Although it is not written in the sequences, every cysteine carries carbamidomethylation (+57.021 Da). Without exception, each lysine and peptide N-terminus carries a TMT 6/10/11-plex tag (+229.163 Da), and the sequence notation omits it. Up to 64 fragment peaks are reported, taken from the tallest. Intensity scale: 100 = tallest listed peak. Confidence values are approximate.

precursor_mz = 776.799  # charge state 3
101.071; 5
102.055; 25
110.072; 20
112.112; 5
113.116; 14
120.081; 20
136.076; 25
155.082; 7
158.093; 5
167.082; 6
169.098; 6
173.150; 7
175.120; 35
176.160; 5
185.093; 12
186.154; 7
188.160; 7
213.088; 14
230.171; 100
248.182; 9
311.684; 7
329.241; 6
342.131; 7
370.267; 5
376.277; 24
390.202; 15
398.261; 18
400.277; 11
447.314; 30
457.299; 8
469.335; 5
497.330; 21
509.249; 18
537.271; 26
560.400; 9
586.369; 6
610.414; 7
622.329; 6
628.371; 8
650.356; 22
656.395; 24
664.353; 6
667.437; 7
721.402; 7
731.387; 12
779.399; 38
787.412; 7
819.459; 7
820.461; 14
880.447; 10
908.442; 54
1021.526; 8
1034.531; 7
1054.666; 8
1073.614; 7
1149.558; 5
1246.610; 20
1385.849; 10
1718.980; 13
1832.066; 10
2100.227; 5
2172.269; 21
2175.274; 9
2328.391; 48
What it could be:
1. PAVLGFEGSANKIGVGVVR (probable, 90%)
Molecular formula: C100[13C]8H180N26[15N]2O28 | Measured neutral mass: 2327.375 Da
Peaks accounted for:
101.071; 5 "unassigned"
102.055; 25 "imm(E)"
110.072; 20 "unassigned"
112.112; 5 "unassigned"
113.116; 14 "unassigned"
120.081; 20 "imm(F)"
136.076; 25 "unassigned"
155.082; 7 "unassigned"
158.093; 5 "y1-NH3"
167.082; 6 "unassigned"
169.098; 6 "unassigned"
173.150; 7 "unassigned"
175.120; 35 "y1"
176.160; 5 "unassigned"
185.093; 12 "unassigned"
186.154; 7 "unassigned"
188.160; 7 "unassigned"
213.088; 14 "unassigned"
230.171; 100 "whole tag"
248.182; 9 "unassigned"
311.684; 7 "unassigned"
329.241; 6 "unassigned"
342.131; 7 "unassigned"
370.267; 5 "a2"
376.277; 24 "unassigned"
390.202; 15 "unassigned"
398.261; 18 "b2"
400.277; 11 "unassigned"
447.314; 30 "unassigned"
457.299; 8 "unassigned"
469.335; 5 "a3"
497.330; 21 "b3"
509.249; 18 "unassigned"
537.271; 26 "unassigned"
560.400; 9 "unassigned"
586.369; 6 "y6"
610.414; 7 "b4"
622.329; 6 "unassigned"
628.371; 8 "unassigned"
650.356; 22 "unassigned"
656.395; 24 "unassigned"
664.353; 6 "unassigned"
667.437; 7 "b5"
721.402; 7 "unassigned"
731.387; 12 "unassigned"
779.399; 38 "unassigned"
787.412; 7 "unassigned"
819.459; 7 "unassigned"
820.461; 14 "unassigned"
880.447; 10 "unassigned"
908.442; 54 "unassigned"
1021.526; 8 "unassigned"
1034.531; 7 "unassigned"
1054.666; 8 "unassigned"
1073.614; 7 "unassigned"
1149.558; 5 "unassigned"
1246.610; 20 "unassigned"
1385.849; 10 "y12"
1718.980; 13 "y15"
1832.066; 10 "y16"
2100.227; 5 "unassigned"
2172.269; 21 "unassigned"
2175.274; 9 "unassigned"
2328.391; 48 "precursor"

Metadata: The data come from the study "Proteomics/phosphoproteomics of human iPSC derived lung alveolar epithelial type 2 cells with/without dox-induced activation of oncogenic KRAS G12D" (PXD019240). Sample from Homo sapiens. The sample: strain: iPSC line with NKX2-1 GFP and SFTPC tdTomato reporters; material: iPSC-derived alveolar epithelial type 2 cells; genotype: doxycycline-inducible KRAS G12D in AAVS1; extract: whole proteome; tmt mix: doxycycline vs vehicle. Protein cleavage by trypsin. Tandem mass spectra were obtained on Q Exactive HF-X. Multiply charged fragments may be listed at their singly charged m/z, since the data were charge-deconvoluted.